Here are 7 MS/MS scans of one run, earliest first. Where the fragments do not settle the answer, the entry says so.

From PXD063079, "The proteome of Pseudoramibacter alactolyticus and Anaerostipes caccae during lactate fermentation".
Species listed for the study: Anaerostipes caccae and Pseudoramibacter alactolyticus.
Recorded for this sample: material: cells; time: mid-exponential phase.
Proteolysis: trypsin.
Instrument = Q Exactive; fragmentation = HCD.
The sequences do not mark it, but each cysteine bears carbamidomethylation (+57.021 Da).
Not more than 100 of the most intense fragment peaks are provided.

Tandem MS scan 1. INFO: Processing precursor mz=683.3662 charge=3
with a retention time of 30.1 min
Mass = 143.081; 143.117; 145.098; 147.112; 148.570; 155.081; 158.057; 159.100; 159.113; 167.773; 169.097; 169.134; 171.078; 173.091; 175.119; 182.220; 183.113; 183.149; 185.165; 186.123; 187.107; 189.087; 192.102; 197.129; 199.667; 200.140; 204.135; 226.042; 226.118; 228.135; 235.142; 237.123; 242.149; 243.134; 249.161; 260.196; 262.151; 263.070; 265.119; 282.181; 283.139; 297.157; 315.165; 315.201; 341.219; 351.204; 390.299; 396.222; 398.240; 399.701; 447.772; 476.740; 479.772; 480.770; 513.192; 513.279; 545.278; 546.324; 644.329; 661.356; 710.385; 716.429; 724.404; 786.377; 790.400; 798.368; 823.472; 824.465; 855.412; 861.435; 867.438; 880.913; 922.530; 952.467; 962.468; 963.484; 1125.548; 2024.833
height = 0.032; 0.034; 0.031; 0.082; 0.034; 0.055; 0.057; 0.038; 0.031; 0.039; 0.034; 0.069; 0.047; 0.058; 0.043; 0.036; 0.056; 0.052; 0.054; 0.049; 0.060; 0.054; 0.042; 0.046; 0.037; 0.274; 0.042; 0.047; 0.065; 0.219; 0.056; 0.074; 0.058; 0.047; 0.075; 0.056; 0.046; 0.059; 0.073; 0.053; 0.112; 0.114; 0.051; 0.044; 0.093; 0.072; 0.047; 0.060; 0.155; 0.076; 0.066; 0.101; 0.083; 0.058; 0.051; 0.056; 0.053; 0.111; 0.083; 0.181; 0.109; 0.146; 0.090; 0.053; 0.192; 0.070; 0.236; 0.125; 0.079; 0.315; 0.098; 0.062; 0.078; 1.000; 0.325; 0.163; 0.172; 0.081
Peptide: VPGAGKAELVYTAEDGTQIK isolated at M+1 (0.99)
Molecular formula: C90H147N23O31; Calculated monoisotopic mass: 2046.0633 Da; Protein: Isocitrate dehydrogenase [NADP] (ANACAC_00151, B0M9I3)
Ion assignments:
147.112 y1
169.134 a2
197.129 b2
226.118 internal PGA
260.196 y2
283.139 internal PGAG
546.324 y5
644.329 y6-17
661.356 y6
710.385 b8
790.400 y7
823.472 b9
861.435 y8
922.530 b10
962.468 y9
1125.548 y10

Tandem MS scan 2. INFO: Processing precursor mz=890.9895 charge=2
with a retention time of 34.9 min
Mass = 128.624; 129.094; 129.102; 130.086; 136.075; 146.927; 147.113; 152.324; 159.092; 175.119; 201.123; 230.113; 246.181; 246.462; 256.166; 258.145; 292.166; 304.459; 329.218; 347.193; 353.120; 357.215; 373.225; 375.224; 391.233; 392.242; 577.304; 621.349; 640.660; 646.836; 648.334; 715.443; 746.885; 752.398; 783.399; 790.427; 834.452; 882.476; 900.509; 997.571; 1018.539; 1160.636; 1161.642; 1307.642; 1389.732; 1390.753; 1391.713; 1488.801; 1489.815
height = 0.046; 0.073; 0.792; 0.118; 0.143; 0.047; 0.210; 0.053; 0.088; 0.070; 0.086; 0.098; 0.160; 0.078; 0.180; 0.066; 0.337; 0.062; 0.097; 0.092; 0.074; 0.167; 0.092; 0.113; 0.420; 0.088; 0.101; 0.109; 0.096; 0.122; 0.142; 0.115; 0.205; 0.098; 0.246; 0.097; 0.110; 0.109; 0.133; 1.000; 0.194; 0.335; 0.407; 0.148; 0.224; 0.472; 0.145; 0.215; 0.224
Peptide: YKVTQYPNANLLEVK isolated at M+1 (0.99)
Molecular formula: C82H130N20O24; Calculated monoisotopic mass: 1778.9567 Da; Protein: Pyridine nucleotide-disulfide oxidoreductase (ANACAC_01731, B0MDT8)
Ion assignments:
129.102 y1-18
130.086 y1-17
136.075 imm Y
147.113 y1
201.123 internal VT
230.113 internal TQ
246.181 y2
292.166 b2
329.218 internal KVT
357.215 y3-18
373.225 b3-18
375.224 y3
391.233 b3
646.836 b11(2+)
715.443 y6
783.399 b6
900.509 y8
997.571 y9
1160.636 y10
1161.642 y10 13C
1389.732 y12
1488.801 y13
1489.815 y13 13C

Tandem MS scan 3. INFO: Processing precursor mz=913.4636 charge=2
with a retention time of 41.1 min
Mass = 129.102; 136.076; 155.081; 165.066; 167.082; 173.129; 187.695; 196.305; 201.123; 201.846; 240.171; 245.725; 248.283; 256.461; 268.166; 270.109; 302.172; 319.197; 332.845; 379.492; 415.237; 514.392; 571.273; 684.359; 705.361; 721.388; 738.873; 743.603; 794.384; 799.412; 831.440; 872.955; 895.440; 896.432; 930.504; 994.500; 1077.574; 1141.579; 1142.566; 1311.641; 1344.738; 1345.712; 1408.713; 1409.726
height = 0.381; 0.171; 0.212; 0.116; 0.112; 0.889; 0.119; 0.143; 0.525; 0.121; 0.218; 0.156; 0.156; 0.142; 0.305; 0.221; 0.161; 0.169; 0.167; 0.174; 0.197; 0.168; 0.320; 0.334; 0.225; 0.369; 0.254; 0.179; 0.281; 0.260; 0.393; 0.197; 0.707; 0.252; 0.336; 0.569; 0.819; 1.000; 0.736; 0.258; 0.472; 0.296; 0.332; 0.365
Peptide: SITDPGIFVTTNVM(ox)GTR isolated at M+1 (0.99)
Molecular formula: C78H129N21O27S; Calculated monoisotopic mass: 1823.9087 Da; Protein: dTDP-glucose 4,6-dehydratase (rfbB, B0MHD1)
Ion assignments:
155.081 internal PG
173.129 a2
201.123 b2
268.166 internal PGI
270.109 internal DPG
302.172 b3
415.237 internal PGIF
571.273 b6
684.359 b7
794.384 y7
831.440 b8
895.440 y8
930.504 b9
994.500 y9
1077.574 y10-64
1141.579 y10
1344.738 y13-64
1345.712 b13
1408.713 y13
1409.726 y13 13C

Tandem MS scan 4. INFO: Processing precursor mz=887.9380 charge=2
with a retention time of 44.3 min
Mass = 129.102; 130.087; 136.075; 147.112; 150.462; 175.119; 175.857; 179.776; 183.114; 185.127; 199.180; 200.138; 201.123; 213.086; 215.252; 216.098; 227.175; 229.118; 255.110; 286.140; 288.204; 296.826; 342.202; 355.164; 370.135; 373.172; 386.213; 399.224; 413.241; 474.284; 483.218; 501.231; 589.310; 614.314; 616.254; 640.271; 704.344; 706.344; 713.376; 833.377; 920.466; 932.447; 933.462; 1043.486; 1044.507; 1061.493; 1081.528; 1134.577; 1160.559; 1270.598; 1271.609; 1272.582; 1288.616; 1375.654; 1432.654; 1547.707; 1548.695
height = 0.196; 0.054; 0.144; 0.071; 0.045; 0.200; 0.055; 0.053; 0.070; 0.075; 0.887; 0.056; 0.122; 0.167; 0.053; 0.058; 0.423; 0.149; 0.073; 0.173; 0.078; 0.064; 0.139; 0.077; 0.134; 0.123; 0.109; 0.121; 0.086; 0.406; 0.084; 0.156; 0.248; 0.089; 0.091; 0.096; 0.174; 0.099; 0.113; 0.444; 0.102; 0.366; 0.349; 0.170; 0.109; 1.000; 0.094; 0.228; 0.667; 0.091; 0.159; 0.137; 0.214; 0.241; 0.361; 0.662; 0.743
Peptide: IIDGSQVEVEDDWLR isolated at M+1 (0.99)
Molecular formula: C77H120N20O28; Calculated monoisotopic mass: 1772.8581 Da; Protein: Alpha-1,4 glucan phosphorylase (glgP, B0M9V7)
Ion assignments:
175.119 y1
199.180 a2
201.123 internal ID-28
216.098 internal SQ
227.175 b2
229.118 internal ID
286.140 internal IDG
288.204 y2
342.202 b3
373.172 internal IDGS
399.224 b4
474.284 y3
589.310 y4
614.314 b6
704.344 y5
713.376 b7
833.377 y6
932.447 y7
1043.486 y8-18
1061.493 y8
1160.559 y9
1270.598 y10-18
1271.609 y10-18 13C
1288.616 y10
1375.654 y11
1432.654 y12
1547.707 y13

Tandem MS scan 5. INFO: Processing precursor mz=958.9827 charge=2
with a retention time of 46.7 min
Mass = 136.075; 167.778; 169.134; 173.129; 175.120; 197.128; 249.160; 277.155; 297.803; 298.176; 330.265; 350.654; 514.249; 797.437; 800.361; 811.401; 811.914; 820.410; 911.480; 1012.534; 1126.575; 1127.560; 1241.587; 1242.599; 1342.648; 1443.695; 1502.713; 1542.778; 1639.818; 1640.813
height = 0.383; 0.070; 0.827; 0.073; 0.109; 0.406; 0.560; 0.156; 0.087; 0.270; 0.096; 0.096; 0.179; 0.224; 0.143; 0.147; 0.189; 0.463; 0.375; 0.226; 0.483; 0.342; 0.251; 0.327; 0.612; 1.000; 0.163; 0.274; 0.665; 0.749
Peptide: YIPVTTDNTNSFQFLR isolated at M+1 (0.99)
Molecular formula: C87H130N22O27; Calculated monoisotopic mass: 1914.9476 Da; Protein: Mannosyl-glycoprotein endo-beta-N-acetylglucosaminidase (ANACAC_00137, B0M9G9)
Ion assignments:
136.075 imm Y
169.134 internal PV-28
175.120 y1
197.128 internal PV
249.160 a2
277.155 b2
298.176 internal PVT
797.437 y6
811.401 y14-18(2+)
811.914 y14-17(2+)
820.410 y14(2+)
911.480 y7
1012.534 y8
1126.575 y9
1241.587 y10
1242.599 y10 13C
1342.648 y11
1443.695 y12
1542.778 y13
1639.818 y14
1640.813 y14 13C

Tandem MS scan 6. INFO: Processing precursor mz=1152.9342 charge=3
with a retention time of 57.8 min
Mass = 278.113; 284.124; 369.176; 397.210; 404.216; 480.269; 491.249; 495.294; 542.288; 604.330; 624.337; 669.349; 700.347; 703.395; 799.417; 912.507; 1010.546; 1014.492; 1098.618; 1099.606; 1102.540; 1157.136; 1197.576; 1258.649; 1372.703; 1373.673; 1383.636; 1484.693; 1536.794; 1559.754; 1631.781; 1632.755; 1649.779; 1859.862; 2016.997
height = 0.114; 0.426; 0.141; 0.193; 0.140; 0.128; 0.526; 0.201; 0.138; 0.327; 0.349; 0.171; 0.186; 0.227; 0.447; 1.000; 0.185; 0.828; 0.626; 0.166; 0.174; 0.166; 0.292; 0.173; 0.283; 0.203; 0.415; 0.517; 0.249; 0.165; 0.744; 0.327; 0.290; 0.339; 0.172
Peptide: KEEIEAVLPGVDGVVSIANYNCPGQIVISGEAK isolated at M+1 (0.85)
Molecular formula: C151H247N39O51S; Calculated monoisotopic mass: 3454.7654 Da; Protein: Malonyl CoA-acyl carrier protein transacylase (fabD, B0MI40)
Ion assignments:
278.113 internal NY
369.176 b3-18
404.216 y4
491.249 y5
495.294 internal PGQIV
604.330 y6
669.349 b13(2+)
700.347 b6
703.395 y7
799.417 b7
912.507 b8
1098.618 y11
1258.649 y12
1372.703 y13
1631.781 y15-18
1632.755 y15-17
1649.779 y15

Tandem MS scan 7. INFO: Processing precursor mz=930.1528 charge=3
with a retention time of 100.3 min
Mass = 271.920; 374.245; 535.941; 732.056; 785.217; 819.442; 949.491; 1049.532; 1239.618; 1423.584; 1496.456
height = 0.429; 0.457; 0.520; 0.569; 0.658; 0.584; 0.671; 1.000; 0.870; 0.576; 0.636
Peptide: GKPEDLDLLEELATTITETALCGLGK isolated at M+1 (0.60)
Ion assignments:
374.245 y4
819.442 y8
1049.532 y10
1239.618 b11